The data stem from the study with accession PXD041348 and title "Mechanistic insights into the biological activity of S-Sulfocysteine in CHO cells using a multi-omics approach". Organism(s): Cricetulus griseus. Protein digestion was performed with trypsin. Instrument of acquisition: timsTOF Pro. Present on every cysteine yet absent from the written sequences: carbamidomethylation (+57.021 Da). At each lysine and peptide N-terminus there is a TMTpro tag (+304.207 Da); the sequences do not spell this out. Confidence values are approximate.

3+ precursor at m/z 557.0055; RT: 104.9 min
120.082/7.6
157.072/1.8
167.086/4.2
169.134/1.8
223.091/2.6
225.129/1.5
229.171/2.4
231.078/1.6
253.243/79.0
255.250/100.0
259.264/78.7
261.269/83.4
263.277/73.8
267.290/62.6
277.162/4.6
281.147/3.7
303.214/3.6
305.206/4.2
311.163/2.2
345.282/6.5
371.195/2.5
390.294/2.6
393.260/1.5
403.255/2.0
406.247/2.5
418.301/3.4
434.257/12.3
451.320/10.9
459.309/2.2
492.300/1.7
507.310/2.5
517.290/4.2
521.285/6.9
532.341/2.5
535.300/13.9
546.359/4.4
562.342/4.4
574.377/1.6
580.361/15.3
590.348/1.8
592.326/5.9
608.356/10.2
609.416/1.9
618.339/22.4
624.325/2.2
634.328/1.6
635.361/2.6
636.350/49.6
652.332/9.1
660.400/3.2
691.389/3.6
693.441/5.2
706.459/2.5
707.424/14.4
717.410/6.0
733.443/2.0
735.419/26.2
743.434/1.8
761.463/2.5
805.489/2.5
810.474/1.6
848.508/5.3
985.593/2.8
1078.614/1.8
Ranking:
- ETTVLQLEK, probability 99%
PTMs: only the fixed ones | Formula: C62[13C]14H131N13[15N]4O23 | Theoretical neutral mass: 1667.9955 Da | Matched intensity: 25% | Bond coverage: 8 of 8 | Measured neutral mass: 1667.995 Da | Order taken from the database: none
What each peak is: 434.26 = b1; 451.32 = y1; 507.31 = a2; 517.29 = b2-H2O; 535.30 = b2; 562.34 = y2-H2O; 580.36 = y2; 608.36 = a3; 618.34 = b3-H2O; 636.35 = b3; 693.44 = y3; 707.42 = a4; 717.41 = b4-H2O; 735.42 = b4; 848.51 = b5